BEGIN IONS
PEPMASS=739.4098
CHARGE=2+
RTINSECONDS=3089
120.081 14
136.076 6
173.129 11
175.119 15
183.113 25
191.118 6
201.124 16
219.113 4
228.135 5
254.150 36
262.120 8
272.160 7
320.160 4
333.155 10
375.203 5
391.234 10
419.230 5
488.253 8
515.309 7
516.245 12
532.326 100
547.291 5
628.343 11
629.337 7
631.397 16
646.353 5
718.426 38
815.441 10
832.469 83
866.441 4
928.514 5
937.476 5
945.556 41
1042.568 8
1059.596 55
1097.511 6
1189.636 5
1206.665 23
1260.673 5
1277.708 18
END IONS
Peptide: VTAFNLNSVPFIR
Reliability: 0.99
Could also be: -
Calculated monoisotopic mass: 1476.8089 Da
Mass error: -2.6 ppm
Intensity explained: 92%
Fragment annotation:
ion	m/z
y1 +R	175.119
y4 +PFI	532.326
y5 +V	631.397
y6 +S	718.426
y7 +N	832.469
y8 +L	945.556
y9 +N	1059.596
y10 +F	1206.665
y11 +A	1277.708
b2 +VT	201.124
b3 +A	272.160
b4 +F	419.230
b6 +NL	646.353
y7-NH3	815.441
y9-NH3	1042.568
y10-NH3	1189.636
y11-NH3	1260.673
b2-H2O	183.113
b3-H2O	254.150
b5-NH3	516.245
b6-H2O	628.343
a2	173.129
a4	391.234
internal AF-CO	191.118
internal AF	219.113
internal NL	228.135
internal FN	262.120
internal TAF	320.160
internal AFN	333.155
internal FNL	375.203
imm. F	120.081

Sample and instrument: Sample species: Homo sapiens. Fragment ions were generated by HCD.